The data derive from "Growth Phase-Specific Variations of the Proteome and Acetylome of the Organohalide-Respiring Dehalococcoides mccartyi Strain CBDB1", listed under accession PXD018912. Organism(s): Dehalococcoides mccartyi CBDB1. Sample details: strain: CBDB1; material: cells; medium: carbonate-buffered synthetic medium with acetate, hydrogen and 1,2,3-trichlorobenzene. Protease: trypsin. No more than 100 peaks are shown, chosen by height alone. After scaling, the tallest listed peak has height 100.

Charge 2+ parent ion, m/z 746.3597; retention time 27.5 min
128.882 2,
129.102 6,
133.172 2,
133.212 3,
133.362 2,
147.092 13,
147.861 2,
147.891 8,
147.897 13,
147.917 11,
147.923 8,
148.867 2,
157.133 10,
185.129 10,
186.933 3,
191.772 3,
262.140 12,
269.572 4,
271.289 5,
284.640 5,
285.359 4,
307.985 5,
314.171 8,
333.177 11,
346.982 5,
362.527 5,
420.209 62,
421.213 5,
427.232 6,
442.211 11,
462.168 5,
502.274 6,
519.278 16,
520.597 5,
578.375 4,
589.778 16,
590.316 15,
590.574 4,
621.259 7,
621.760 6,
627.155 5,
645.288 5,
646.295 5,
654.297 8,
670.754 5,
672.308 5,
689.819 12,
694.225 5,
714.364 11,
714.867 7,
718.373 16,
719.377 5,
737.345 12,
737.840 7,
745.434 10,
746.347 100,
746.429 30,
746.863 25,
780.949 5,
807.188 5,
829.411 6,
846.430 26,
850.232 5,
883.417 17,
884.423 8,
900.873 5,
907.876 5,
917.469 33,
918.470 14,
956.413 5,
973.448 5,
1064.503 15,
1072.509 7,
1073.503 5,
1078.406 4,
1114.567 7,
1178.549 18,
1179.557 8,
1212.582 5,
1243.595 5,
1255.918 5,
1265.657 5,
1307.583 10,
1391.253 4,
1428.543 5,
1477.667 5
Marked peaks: 129.102 [y_1-H2O], 157.133 [a_2], 185.129 [b_2], 262.140 [y_2], 314.171 [b_3], 333.177 [y_3], 420.209 [y_4], 421.213 [y_4 M+1], 427.232 [internal-QQAV], 462.168 [internal-AENM(ox)], 519.278 [y_5], 589.778 [y_11++], 590.316 [y_6], 645.288 [y_12-H2O++], 654.297 [y_12++], 689.819 [y_13++], 714.364 [parent-CH4SO++], 714.867 [parent-CH4SO++ M+1], 718.373 [y_7], 719.377 [y_7 M+1], 737.345 [parent-H2O++], 829.411 [y_8-NH3], 846.430 [y_8], 917.469 [y_9], 918.470 [y_9 M+1], 956.413 [b_9-NH3], 973.448 [b_9], 1064.503 [y_10], 1072.509 [b_10], 1178.549 [y_11], 1179.557 [y_11 M+1], 1212.582 [b_12-H2O], 1243.595 [y_12-CH4SO], 1307.583 [y_12]
Putative IDs:
* IAENM(ox)AQQAVSADK (prob. 99%)
PTMs: oxidation on M5 | Share of listed intensity explained: 49% | Bonds covered: 12 of 13 | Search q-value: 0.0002 | From protein: Methyl-accepting transducer domain-containing protein (cbdbA728, A0A916P4J0) | Position in protein: 324-337 | Organism: Dehalococcoides mccartyi | Precursor neutral mass: 1490.705 Da | Stretches of unproven order: D13-K14